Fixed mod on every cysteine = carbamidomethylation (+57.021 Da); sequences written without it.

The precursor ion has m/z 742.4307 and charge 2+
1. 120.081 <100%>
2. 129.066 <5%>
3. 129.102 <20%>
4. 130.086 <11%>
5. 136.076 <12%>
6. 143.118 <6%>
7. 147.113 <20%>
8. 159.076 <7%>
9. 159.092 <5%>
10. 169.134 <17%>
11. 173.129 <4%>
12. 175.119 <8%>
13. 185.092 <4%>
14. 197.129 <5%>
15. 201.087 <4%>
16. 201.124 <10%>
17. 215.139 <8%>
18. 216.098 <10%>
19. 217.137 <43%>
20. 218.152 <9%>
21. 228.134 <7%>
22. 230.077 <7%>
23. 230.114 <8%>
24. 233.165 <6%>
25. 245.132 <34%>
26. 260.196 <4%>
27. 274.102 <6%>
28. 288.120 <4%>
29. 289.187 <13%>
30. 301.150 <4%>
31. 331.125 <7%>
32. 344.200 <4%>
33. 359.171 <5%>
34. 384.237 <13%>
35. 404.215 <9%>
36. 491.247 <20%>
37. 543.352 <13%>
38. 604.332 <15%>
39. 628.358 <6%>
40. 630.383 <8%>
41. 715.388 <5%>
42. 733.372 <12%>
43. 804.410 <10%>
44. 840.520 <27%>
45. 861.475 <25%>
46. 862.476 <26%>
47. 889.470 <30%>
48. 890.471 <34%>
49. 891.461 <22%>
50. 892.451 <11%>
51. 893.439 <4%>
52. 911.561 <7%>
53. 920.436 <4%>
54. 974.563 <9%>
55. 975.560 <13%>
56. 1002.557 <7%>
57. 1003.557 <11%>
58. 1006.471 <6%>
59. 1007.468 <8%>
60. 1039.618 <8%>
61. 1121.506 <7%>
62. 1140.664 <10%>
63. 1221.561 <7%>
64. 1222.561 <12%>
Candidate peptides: {"IMVTGAAPISPSVLK": 0.99}
Mods: none
Precursor error: -0.8 ppm
Cleavages seen: 9 of 14
Peaks accounted for:
147.11 y1
260.20 y2
543.35 y5
630.38 y6
840.52 y8
911.56 y9
1039.62 y11
1140.66 y12
245.13 b2
344.20 b3
129.10 y1-H2O
130.09 y1-NH3
217.14 a2
230.11 int(TGA)
301.15 int(TGAA)

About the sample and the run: Sample organism: Gallus gallus. Sample conditions: material: enrichment culture cell pellet from caecal digesta; treatment: 13C-labelled myo-inositol, 1 mM; dose: 1 mM; time: 8 hour incubation; medium: anaerobic minimal medium, 39 °C. Proteins were proteolysed with trypsin. Mass spectrometer: Q Exactive HF. Fragmentation method: HCD.